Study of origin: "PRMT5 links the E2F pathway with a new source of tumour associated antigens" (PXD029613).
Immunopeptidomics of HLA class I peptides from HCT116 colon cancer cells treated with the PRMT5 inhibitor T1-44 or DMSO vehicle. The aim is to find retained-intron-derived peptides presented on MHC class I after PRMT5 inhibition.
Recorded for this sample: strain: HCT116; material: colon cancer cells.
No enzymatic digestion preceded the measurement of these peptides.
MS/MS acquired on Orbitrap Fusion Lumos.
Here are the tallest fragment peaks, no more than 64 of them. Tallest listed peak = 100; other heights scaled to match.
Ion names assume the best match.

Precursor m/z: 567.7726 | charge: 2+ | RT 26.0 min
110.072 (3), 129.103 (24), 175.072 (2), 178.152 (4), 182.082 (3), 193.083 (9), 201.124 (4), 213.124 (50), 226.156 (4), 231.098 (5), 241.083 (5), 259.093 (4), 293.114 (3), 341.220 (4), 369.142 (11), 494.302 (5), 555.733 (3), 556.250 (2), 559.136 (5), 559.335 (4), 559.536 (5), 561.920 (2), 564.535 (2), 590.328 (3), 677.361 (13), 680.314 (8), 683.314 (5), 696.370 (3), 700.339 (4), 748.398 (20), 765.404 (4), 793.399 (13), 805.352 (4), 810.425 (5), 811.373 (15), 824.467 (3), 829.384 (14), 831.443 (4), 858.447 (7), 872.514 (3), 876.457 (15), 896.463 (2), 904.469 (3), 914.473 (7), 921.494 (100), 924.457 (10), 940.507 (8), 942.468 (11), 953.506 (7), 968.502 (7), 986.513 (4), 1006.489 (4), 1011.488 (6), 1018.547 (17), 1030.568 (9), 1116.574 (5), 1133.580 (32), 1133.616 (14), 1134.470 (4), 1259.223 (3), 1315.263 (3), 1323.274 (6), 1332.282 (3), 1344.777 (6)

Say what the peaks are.
193.083: y2; 590.328: y5; 677.361: y6; 748.398: y7; 876.457: y8; 259.093: b2; 829.384: b7; 942.468: b8; 175.072: y2-H2O; 858.447: y8-H2O; 241.083: b2-H2O; 369.142: b3-H2O; 683.314: b6-H2O; 811.373: b7-H2O; 924.457: b8-H2O; 1011.488: b9-H2O; 231.098: a2; 914.473: a8

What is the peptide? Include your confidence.
1. EEQASRQISS (very strong)

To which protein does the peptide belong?
Kinesin-like protein KIF2C (KIF2C, Q99661), residues 711 to 720.